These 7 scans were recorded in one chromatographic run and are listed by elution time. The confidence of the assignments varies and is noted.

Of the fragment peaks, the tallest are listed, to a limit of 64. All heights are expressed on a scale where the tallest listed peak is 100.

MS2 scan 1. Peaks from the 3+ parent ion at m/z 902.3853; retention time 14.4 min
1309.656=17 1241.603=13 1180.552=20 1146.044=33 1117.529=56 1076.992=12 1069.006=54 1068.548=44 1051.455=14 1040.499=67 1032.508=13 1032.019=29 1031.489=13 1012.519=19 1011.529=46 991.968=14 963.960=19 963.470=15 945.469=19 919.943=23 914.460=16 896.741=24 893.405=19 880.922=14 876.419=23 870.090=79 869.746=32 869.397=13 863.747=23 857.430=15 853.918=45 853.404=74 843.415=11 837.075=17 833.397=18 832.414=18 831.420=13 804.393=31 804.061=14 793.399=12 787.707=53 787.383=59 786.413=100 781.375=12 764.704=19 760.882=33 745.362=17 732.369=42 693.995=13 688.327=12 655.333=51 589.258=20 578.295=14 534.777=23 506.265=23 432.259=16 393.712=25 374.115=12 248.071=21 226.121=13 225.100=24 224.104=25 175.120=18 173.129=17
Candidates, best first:
  SC[Carbamidomethyl]S[Phospho]GPGPGSSSGSGPGPGSGPGAPAADKER	95%
Intensity explained: 49%; Order not shown by the fragments: S1-C2, G8-S9, S11-G12, P15-G16, P17-G18, P21-A23, P24-D27, K28-E29
Assignments: 786.41 [y(7)] | 1040.50 [y(24) 2+] | 1117.53 [y(26) 2+] | 1069.01 [y(25) 2+] | 655.33 [y(14) 2+] | 1011.53 [y(10)] | 1068.55 [y(11)] | 732.37 [y(16) 2+] | 760.88 [y(17) 2+] | 1146.04 [y(27) 2+] | 804.39 [y(18) 2+] | 393.71 [y(7) 2+] | 876.42 [y(20) 2+] | 534.78 [y(11) 2+] | 919.94 [y(21) 2+] | 506.27 [y(10) 2+] | 248.07 [b(2)] | 1180.55 [y(28)-H3PO4 2+] | 175.12 [y(1)] | 1309.66 [y(14)] | 432.26 [y(3)] | 991.97 [y(23) 2+] | 578.30 [y(12) 2+] | 226.12 [internal PGA] | 1031.49 [y(24)-H2O 2+] | 374.12 [b(4)-H3PO4]

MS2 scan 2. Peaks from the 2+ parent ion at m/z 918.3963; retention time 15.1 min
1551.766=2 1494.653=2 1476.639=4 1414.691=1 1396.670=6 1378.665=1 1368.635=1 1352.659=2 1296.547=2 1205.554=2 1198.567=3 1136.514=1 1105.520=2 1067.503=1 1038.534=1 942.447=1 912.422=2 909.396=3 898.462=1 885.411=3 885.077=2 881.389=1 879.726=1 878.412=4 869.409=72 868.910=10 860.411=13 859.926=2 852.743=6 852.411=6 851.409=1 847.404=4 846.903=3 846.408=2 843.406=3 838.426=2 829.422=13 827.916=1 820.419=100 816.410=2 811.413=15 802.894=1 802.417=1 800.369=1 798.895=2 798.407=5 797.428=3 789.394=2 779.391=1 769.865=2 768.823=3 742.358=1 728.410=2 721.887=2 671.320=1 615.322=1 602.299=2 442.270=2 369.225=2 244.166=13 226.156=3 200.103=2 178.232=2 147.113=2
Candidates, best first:
  AQATSRLS[Phospho]TAS[Phospho]C[Carbamidomethyl]PTPK	95%
Intensity explained: 33%; Order not shown by the fragments: A1-Q2, A3-R6, S8-A10, P13-T14
Assignments: 869.41 [prec-H3PO4 2+] | 244.17 [y(2)] | 226.16 [y(2)-H2O] | 797.43 [b(8)-H3PO4] | 909.40 [prec-H2O 2+] | 843.41 [y(8)-H3PO4] | 1296.55 [b(12)-H3PO4] | 728.41 [b(7)] | 602.30 [y(5)] | 442.27 [y(4)] | 147.11 [y(1)] | 200.10 [b(2)] | 769.87 [y(14)-H3PO4 2+] | 1494.65 [b(14)-H3PO4] | 742.36 [y(7)-H3PO4] | 671.32 [y(6)-H3PO4] | 898.46 [b(9)-H3PO4] | 615.32 [b(6)] | 1136.51 [b(11)-H3PO4] | 1067.50 [b(10)]

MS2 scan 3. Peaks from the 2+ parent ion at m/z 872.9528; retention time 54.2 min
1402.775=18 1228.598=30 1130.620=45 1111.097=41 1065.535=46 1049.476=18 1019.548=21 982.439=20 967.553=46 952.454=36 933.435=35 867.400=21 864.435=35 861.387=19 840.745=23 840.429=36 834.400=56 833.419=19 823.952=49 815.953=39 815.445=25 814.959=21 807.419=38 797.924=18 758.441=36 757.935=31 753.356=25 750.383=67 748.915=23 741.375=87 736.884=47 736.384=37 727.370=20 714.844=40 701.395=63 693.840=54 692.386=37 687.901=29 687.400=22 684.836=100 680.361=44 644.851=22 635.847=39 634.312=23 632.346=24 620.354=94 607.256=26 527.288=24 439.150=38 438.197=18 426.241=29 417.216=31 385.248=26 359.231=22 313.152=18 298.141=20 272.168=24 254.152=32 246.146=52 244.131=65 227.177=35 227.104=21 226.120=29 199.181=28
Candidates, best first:
  KDS[Phospho]LTKAQLYGTLLN	90%
  KDSLT[Phospho]KAQLYGTLLN	5%
The site of the modification is ambiguous.
Intensity explained: 52%; Order not shown by the fragments: K1-D2, S3-K6, A7-Q8, G11-T12, L14-N15
Assignments (best match): 684.84 [b(12)-H2O 2+] | 741.38 [b(13)-H2O 2+] | 750.38 [b(13) 2+] | 244.13 [b(2)] | 701.40 [b(13)-H3PO4 2+] | 693.84 [b(12) 2+] | 246.15 [y(2)] | 1065.54 [b(9)] | 967.55 [b(9)-H3PO4] | 1130.62 [b(10)-H3PO4] | 680.36 [y(6)] | 758.44 [b(14)-H3PO4 2+ 13C] | 952.45 [b(8)] | 864.44 [prec-NH3 2+] | 227.18 [internal LL] | 757.94 [b(14)-H3PO4 2+] | 1228.60 [b(10)] | 426.24 [b(4)-H3PO4] | 226.12 [b(2)-H2O] | 199.18 [internal LL-CO] | 385.25 [internal GTLL] | 607.26 [b(5)-H2O] | 753.36 [b(6)] | 527.29 [b(5)-H3PO4] | 634.31 [b(11)-H2O 2+] | 359.23 [y(3)] | 644.85 [b(12)-H3PO4 2+] | 227.10 [b(2)-NH3] | 797.92 [b(14)-H2O 2+] | 313.15 [b(3)-H3PO4]

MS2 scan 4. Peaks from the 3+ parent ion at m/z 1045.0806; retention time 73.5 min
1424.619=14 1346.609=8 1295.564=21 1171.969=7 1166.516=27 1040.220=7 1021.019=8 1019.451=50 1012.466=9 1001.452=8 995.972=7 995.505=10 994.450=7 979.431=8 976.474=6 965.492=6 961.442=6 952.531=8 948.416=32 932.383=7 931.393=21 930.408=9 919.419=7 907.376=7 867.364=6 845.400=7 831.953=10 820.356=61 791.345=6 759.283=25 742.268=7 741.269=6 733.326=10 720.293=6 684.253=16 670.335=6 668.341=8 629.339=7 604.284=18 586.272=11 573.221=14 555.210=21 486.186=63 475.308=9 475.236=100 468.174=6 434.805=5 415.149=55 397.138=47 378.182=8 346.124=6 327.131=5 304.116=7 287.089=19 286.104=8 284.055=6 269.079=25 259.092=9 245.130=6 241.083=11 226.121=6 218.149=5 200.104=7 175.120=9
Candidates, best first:
  EGTQAS[Phospho]EGYFSQSQEEEFAQSEEPC[Carbamidomethyl]AK	45%
  EGT[Phospho]QASEGYFSQSQEEEFAQSEEPC[Carbamidomethyl]AK	35%
  EGTQASEGYFS[Phospho]QSQEEEFAQSEEPC[Carbamidomethyl]AK	5%
The site of the modification is ambiguous.
Assignments (best match): 475.24 [y(4)] | 820.36 [y(7)] | 1019.45 [y(9)] | 948.42 [y(8)] | 1166.52 [y(10)] | 1295.56 [y(11)] | 931.39 [y(8)-NH3] | 604.28 [y(5)] | 1424.62 [y(12)] | 586.27 [y(5)-H2O] | 241.08 [internal EE-H2O] | 733.33 [y(6)] | 930.41 [y(8)-H2O] | 259.09 [internal EE] | 378.18 [y(3)] | 1001.45 [y(9)-H2O] | 200.10 [internal QA] | 346.12 [internal SEE] | 218.15 [y(2)]

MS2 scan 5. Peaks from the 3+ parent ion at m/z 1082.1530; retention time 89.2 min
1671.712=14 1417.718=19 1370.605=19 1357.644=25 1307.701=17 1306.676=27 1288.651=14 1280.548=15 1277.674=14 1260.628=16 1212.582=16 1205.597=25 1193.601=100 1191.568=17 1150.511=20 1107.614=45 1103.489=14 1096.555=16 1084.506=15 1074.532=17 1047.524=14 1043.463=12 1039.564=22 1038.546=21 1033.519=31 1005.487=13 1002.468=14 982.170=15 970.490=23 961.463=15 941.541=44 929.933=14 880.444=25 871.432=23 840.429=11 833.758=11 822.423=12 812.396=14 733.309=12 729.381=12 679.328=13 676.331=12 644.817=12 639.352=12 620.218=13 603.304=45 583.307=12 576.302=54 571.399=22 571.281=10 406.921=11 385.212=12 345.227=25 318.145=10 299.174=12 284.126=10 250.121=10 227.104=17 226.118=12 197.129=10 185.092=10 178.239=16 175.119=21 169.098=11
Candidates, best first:
  DTSSNDINGGVEPTPSTVST[Phospho]PS[Phospho]PSADLLGLR	45%
  DTSSNDINGGVEPTPSTVS[Phospho]TPS[Phospho]PSADLLGLR	15%
  DTSSNDINGGVEPTPST[Phospho]VSTPS[Phospho]PSADLLGLR	10%
  DTSSNDINGGVEPTPS[Phospho]TVSTPS[Phospho]PSADLLGLR	10%
The site of the modification is ambiguous.
Assignments (best match): 603.30 [y(11) 2+] | 1107.61 [y(11)-H3PO4] | 941.54 [y(9)] | 880.44 [y(17)-H3PO4 2+] | 1205.60 [y(11)] | 345.23 [y(3)] | 571.40 [y(5)] | 175.12 [y(1)] | 1370.61 [y(26) 2+] | 1288.65 [y(12)-H3PO4] | 620.22 [b(6)] | 644.82 [y(12)-H3PO4 2+] | 385.21 [internal PSTV] | 583.31 [internal PTPSTV] | 733.31 [b(7)]

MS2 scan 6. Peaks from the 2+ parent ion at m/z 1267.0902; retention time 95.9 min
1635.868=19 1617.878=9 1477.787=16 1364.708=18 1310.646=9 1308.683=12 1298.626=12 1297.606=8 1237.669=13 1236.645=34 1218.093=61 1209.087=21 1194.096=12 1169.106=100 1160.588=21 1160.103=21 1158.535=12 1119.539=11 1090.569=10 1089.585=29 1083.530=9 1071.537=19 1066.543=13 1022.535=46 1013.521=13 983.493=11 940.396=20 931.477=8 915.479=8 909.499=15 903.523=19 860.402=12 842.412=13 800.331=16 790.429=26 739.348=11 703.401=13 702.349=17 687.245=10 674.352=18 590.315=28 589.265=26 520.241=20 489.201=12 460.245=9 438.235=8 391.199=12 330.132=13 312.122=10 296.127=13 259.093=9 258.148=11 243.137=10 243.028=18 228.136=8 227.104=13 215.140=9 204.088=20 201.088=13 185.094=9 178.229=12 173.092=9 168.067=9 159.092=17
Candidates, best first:
  [Gln->pyro-Glu]-QLS[Phospho]PES[Phospho]LGTLQFGELSLGKEEK	98%
Intensity explained: 43%; Order not shown by the fragments: Q1-S3, P4-L7, G8-T9, G13-E14, G18-K22
Assignments: 1218.09 [prec-H3PO4 2+] | 1022.54 [y(19)-H3PO4 2+] | 1236.65 [y(11)] | 1089.59 [y(10)] | 590.32 [y(5)] | 790.43 [y(7)] | 520.24 [b(5)-H3PO4] | 903.52 [y(8)] | 1071.54 [y(19) 2+] | 1635.87 [y(15)] | 1364.71 [y(12)] | 674.35 [y(12)-NH3 2+] | 800.33 [b(7)-H3PO4] | 1477.79 [y(13)] | 909.50 [y(17)-H3PO4 2+] | 703.40 [y(6)] | 227.10 [internal PE] | 391.20 [b(4)-H3PO4] | 258.15 [y(2)-H2O] | 687.25 [b(6)-H3PO4] | 1617.88 [y(15)-H2O] | 215.14 [internal TL] | 259.09 [internal EE]

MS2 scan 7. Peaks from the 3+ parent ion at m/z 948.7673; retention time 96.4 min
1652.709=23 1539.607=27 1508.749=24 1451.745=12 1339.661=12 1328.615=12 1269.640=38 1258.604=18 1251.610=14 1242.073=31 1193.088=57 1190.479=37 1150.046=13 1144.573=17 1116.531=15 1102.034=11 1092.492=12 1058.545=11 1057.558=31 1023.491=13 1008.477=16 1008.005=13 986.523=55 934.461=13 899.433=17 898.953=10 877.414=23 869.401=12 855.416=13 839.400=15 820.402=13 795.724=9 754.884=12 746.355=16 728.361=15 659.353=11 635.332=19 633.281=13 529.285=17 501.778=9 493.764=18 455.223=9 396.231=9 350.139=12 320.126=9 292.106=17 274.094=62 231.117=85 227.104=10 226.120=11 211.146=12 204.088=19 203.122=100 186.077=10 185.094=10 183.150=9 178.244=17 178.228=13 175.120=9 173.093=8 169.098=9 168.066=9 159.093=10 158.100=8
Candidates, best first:
  MVMPSWFDLMGLS[Phospho]PDAPEDEAGIKK	90%
Intensity explained: 51%; Order not shown by the fragments: M1-V2, P4-S5, W6-L9, M10-S13, P14-D15, P17-K25
Assignments: 203.12 [a(2)] | 231.12 [b(2)] | 1193.09 [y(22)-H3PO4 2+] | 986.52 [y(9)] | 1269.64 [y(12)] | 1242.07 [y(22) 2+] | 1057.56 [y(10)] | 635.33 [y(12) 2+] | 493.76 [y(9) 2+] | 1258.60 [y(23)-H3PO4 2+] | 529.29 [y(10) 2+] | 1144.57 [y(21)-H3PO4 2+] | 746.36 [internal PSWFDL] | 820.40 [y(16)-H3PO4 2+] | 1150.05 [y(20) 2+] | 1008.01 [y(19)-H3PO4 2+] | 934.46 [y(18)-H3PO4 2+] | 869.40 [y(16) 2+] | 754.88 [y(15)-H3PO4 2+] | 1451.75 [y(14)-H3PO4] | 159.09 [imm. W] | 185.09 [internal PS] | 227.10 [internal PE] | 169.10 [internal AP]

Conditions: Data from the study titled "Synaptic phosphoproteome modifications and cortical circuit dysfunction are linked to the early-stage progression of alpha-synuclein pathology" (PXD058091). Species sampled: Mus musculus. Mice were injected in the cortex or striatum with mouse alpha-synuclein preformed fibrils (PFFs) or monomeric alpha-synuclein as control to model early synucleinopathy. Phosphoproteomics of sensorimotor cortex homogenates 3 months post-injection compares PFF- versus monomer-injected animals for each injection site. Recorded for this sample: strain: C57; material: sensorimotor cortex homogenate; treatment: alpha-synuclein preformed fibrils; time: 3 months post-injection; extract: phosphopeptide enrichment (PolyMAC). Proteins were proteolysed with trypsin. Fragmentation by HCD; spectra measured on Orbitrap Fusion Lumos.